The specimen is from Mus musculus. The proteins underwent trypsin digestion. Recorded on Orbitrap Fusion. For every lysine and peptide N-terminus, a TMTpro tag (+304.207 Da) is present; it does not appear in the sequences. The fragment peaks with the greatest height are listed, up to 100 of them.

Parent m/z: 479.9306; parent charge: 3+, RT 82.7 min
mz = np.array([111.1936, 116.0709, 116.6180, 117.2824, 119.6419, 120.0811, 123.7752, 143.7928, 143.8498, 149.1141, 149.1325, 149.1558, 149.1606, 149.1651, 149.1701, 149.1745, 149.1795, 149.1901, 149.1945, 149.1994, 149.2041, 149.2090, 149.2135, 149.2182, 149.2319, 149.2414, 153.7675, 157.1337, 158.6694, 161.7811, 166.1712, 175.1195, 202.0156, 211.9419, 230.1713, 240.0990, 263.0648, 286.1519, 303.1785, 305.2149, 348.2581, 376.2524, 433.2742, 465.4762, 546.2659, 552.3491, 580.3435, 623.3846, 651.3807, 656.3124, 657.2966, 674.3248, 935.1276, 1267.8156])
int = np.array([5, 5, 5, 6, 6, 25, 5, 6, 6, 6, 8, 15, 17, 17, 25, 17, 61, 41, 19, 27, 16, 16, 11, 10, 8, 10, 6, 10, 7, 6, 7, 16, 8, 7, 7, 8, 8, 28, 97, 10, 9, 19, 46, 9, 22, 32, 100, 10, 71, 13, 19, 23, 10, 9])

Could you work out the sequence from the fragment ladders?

The precursor at m/z 479.9306, charge 3+, has a neutral mass of 1436.770 Da.

The y-ion series, read from the C-terminus, with a start of 19.018 (water plus a proton):
y1 175.1195: +156.1017 = R
y2 303.1785: +128.0590 = Q
y4 546.2659: +243.0874 = a gap (could be D + Q, or E + N, or G + W, in either order)
y5 674.3248: +128.0589 = Q
MH+ exceeds the last y ion by 763.45, corresponding to a stretch that the mass alone does not identify

Series: b; read from: N-terminus; start: a proton (1.007):
b1 376.2524: +375.2451 = A with the terminal +304.21
b2 433.2742: +57.0218 = G
b3 580.3435: +147.0693 = F
b4 651.3807: +71.0372 = A

The complement of y 674.3248 lies 113.08 from b 651.3807: L/I

Putting the steps together: AGFALQ[243.0874 Da]QR. This is not a full sequence. Leu and Ile weigh the same, so both are written L.

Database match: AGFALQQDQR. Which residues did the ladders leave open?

QD accounts for the 243.0874 gap (calc. 243.086).
Total: 1436.770 Da calculated, 1436.770 Da from the precursor.

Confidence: 0.99
Fragment matches:
| m/z | ion |
|---|---|
| 175.12 | y1 |
| 303.18 | y2 |
| 546.27 | y4 |
| 674.32 | y5 |
| 376.25 | b1 |
| 433.27 | b2 |
| 580.34 | b3 |
| 651.38 | b4 |
| 286.15 | y2-NH3 |
| 656.31 | y5-H2O |
| 657.30 | y5-NH3 |
| 348.26 | a1 |
| 552.35 | a3 |
| 623.38 | a4 |
| 120.08 | immonium F |
| 305.21 | tag ion |